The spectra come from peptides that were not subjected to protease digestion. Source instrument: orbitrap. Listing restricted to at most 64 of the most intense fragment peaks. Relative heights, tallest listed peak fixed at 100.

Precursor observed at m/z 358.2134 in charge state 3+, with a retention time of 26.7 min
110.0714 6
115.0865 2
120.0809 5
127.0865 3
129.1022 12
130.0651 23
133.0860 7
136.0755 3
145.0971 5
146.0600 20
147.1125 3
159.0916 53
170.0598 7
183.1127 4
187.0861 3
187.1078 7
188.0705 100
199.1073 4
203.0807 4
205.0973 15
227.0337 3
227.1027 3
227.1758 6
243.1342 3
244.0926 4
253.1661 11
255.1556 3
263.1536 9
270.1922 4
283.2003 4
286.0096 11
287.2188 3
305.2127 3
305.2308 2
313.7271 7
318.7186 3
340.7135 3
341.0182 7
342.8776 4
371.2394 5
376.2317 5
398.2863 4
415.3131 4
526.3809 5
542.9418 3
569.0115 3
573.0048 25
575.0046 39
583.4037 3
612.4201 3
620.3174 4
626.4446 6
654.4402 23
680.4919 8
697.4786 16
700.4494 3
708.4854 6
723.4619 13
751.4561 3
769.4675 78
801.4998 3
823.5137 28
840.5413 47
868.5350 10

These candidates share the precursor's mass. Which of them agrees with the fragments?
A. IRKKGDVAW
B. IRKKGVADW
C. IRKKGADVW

Final answer: C, IRKKGADVW. Totals of matched b and y ions: 6 for A, 6 for B and 8 for C.

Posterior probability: 99%
Annotated peaks:
m/z 205.10: y1 +W
m/z 270.19: b2 +IR
m/z 398.29: b3 +K
m/z 526.38: b4 +K
m/z 583.40: b5 +G
m/z 654.44: b6 +A
m/z 769.47: b7 +D
m/z 868.54: b8 +V
m/z 187.09: y1-H2O
m/z 253.17: b2-NH3
m/z 127.09: b2-NH3 2+
m/z 283.20: b5-H2O 2+
m/z 318.72: b6-H2O 2+
m/z 751.46: b7-H2O
m/z 376.23: b7-H2O 2+
m/z 626.44: a6
m/z 840.54: a8
m/z 244.09: internal-GAD
m/z 159.09: immonium W